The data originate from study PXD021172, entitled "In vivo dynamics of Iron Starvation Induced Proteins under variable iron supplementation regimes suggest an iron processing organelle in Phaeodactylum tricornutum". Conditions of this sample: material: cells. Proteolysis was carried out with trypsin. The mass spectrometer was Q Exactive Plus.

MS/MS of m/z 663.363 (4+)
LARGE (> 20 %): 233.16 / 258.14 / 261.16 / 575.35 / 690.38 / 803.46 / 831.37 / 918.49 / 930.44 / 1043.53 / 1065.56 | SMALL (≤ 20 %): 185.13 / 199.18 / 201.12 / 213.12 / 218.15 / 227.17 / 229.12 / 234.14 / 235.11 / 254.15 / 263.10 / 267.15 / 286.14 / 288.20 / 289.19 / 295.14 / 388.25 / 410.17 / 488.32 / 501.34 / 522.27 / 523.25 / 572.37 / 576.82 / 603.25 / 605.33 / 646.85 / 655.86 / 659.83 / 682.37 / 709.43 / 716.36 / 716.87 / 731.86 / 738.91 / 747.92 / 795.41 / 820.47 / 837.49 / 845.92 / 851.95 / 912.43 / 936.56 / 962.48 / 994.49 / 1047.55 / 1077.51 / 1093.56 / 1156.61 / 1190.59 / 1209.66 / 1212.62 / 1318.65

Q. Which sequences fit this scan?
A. KETEDLDVIIIATGSEVQHALVAAK (99%)

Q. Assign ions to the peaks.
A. [(930.44, "b8"), (258.14, "b2"), (1043.53, "b9"), (831.37, "b7"), (655.86, "y13++"), (1156.61, "b10"), (605.33, "y12++"), (289.19, "y3"), (709.43, "y7"), (747.92, "y15++"), (837.49, "y8"), (218.15, "y2"), (682.37, "y14-H2O++"), (572.37, "y6"), (936.56, "y9"), (388.25, "y4"), (1209.66, "y12"), (576.82, "y11++"), (738.91, "y15-H2O++"), (646.85, "y13-H2O++"), (501.34, "y5"), (201.12, "y2-NH3"), (522.27, "b9++"), (820.47, "y8-NH3"), (912.43, "b8-H2O")]

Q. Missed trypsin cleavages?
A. The missed-cleavage count is 1, with no cut after K1.